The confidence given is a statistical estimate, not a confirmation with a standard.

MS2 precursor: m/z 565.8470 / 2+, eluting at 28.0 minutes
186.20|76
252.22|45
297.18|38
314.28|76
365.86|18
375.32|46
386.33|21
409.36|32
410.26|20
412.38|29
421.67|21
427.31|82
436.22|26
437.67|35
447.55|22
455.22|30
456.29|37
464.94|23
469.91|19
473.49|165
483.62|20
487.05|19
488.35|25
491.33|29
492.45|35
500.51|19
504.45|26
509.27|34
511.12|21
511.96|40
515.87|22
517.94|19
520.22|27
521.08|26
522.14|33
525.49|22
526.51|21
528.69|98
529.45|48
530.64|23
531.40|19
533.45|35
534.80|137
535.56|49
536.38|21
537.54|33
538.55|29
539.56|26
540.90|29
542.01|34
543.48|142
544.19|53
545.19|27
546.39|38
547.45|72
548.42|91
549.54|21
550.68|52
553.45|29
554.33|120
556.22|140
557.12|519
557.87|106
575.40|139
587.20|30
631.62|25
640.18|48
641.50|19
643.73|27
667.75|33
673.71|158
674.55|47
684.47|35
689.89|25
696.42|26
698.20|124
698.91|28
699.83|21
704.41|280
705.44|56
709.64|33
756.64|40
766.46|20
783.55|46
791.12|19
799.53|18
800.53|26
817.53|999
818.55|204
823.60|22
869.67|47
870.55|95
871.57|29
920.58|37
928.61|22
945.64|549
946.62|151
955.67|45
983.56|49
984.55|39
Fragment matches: 375.32 is y3, 488.35 is y4, 575.40 is y5, 704.41 is y6, 817.53 is y7, 945.64 is y8, 473.49 is y8^2, 186.20 is b1, 314.28 is b2, 427.31 is b3, 869.67 is b7, 799.53 is y7-H2O, 800.53 is y7-NH3, 297.18 is b2-NH3, 557.12 is prec-H2O^2, 705.44 is y6 13C, 818.55 is y7 13C, 946.62 is y8 13C
Proposed sequence: [Carbamidomethyl]-KKIESLLSR, tentative, 45%; or K[Carbamidomethyl]KIESLLSR, tentative, 45%
The site of the modification is ambiguous.
Organism: Staphylococcus aureus

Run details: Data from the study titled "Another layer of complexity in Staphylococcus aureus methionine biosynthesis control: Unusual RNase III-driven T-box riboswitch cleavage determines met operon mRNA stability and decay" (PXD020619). Species: Staphylococcus aureus subsp. aureus str. Newman. Experimental condition: strain: Newman; material: cells; medium: chemically defined medium without methionine; treatment: methionine addition after methionine deprivation; dose: 10 mM methionine; time: 240 min after methionine addition; method: Orbitrap Elite, label-free. The sample was digested using trypsin. Precursors were fragmented using CID. Expect fragment mass errors of up to 0.5 m/z.